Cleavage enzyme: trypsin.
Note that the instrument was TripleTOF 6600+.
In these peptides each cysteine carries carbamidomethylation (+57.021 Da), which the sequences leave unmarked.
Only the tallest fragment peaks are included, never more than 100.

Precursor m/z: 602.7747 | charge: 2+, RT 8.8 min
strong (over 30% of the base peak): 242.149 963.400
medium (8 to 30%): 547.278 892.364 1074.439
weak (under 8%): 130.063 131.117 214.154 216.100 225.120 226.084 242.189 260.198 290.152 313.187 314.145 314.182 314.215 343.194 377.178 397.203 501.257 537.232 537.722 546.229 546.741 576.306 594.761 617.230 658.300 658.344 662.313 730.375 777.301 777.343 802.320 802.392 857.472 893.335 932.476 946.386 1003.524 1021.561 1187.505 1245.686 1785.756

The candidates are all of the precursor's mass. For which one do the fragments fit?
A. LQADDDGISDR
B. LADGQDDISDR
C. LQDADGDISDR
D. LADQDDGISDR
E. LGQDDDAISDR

A, peptide LQADDDGISDR. Series b and y, matched ions: 9 for A, 2 for B, 6 for C, 5 for D and 2 for E.

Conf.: confident, 99%
Annotation: 214.154 a2+ | 225.120 b2-NH3+ | 242.149 b2+ | 313.187 b3+ | 377.178 y3+ | 537.232 y10-H2O++ | 537.722 y10-NH3++ | 546.229 y10++ | 547.278 y5+ | 662.313 y6+ | 777.343 y7+ | 892.364 y8+ | 946.386 y9-NH3+ | 963.400 y9+ | 1074.439 y10-NH3+